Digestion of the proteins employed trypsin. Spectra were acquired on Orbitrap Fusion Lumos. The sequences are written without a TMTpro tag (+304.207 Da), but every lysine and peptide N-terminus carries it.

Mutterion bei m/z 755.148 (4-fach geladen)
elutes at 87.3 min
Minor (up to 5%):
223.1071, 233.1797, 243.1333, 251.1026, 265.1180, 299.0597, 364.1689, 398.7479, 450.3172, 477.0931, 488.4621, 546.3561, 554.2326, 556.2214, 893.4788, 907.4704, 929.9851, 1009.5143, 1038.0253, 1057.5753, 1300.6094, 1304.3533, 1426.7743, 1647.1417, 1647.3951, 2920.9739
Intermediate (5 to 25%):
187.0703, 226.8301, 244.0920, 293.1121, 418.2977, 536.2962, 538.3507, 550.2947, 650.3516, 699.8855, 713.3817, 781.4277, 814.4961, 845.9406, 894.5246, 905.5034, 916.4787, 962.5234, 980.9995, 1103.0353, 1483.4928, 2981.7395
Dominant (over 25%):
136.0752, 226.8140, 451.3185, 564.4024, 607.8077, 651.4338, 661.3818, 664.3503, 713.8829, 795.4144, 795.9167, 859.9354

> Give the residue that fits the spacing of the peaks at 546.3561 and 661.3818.
Between the peaks lies a gap of 115.0257, matching aspartate (D), for which the residue mass is 115.0269.

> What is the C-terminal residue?
Lysine, i.e. K.

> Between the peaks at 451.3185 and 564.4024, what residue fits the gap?
Gap 113.0839: leucine or isoleucine (L/I), residue mass 113.0841.

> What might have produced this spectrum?
LQDPFGHDLVYELEGGEYSLK
Confidence in the match: 0.99

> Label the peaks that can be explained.
imm Y 136.0752
int(EG) 187.0703
int(YS-CO) 223.1071
int(EL) 243.1333
int(QD) 244.0920
int(YS) 251.1026
int(YE-CO) 265.1180
int(YE) 293.1121
y4-H2O 2+ 398.7479
b1 418.2977
y1 451.3185
b2 546.3561
b7 2+ 550.2947
int(PFGHD) 554.2326
y2 564.4024
b8 2+ 607.8077
y9 2+ 650.3516
y3 651.4338
b3 661.3818
b9 2+ 664.3503
b10 2+ 713.8829
b11 2+ 795.4144
b11 2+ isotope 795.9167
y4 814.4961
y12 2+ 845.9406
b12 2+ 859.9354
y13-H2O 2+ 893.4788
b5 905.5034
b13-H2O 2+ 907.4704
b13 2+ 916.4787
b6 962.5234
b14 2+ 980.9995
b15 2+ 1009.5143
b16 2+ 1038.0253
y7 1057.5753

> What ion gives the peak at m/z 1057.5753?
The ion y7 accounts for m/z 1057.5753: the last 7 residues (GGEYSLK), charge 1+.

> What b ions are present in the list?
b1, b2, b3, b5, b6, b7, b8, b9, b10, b11, b12, b13, b14, b15 and b16.

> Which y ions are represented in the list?
y1, y2, y3, y4, y7, y9 and y12.

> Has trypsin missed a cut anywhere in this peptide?
It has none.